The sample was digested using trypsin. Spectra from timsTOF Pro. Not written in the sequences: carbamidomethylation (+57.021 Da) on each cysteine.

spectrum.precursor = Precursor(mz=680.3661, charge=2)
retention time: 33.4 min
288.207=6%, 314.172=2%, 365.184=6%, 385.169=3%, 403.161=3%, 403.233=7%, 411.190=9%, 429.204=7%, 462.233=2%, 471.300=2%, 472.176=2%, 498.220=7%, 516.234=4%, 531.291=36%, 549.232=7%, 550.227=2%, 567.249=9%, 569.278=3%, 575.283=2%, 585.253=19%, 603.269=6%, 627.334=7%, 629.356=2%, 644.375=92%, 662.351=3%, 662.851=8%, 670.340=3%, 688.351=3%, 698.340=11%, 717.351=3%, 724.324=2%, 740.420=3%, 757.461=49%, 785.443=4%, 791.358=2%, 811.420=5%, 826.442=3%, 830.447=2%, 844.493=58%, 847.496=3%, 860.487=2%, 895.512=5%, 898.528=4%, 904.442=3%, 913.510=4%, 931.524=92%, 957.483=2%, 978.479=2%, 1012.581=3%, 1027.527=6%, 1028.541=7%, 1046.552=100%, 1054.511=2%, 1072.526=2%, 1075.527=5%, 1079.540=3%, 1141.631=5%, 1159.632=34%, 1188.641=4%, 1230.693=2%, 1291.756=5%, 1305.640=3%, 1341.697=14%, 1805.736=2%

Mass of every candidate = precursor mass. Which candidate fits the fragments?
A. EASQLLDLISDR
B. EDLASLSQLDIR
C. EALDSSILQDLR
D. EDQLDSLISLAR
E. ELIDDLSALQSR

C.

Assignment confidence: confident
Peaks accounted for: 288.207: y2 +LR, 403.233: y3 +D, 531.291: y4 +Q, 644.375: y5 +L, 757.461: y6 +I, 844.493: y7 +S, 931.524: y8 +S, 1046.552: y9 +D, 1159.632: y10 +L, 1230.693: y11 +A, 314.172: b3 +EAL, 429.204: b4 +D, 516.234: b5 +S, 603.269: b6 +S, 957.483: b9 +ILQ, 1072.526: b10 +D, 913.510: y8-H2O, 1028.541: y9-H2O, 1141.631: y10-H2O, 411.190: b4-H2O, 498.220: b5-H2O, 585.253: b6-H2O, 698.340: b7-H2O, 811.420: b8-H2O, 1054.511: b10-H2O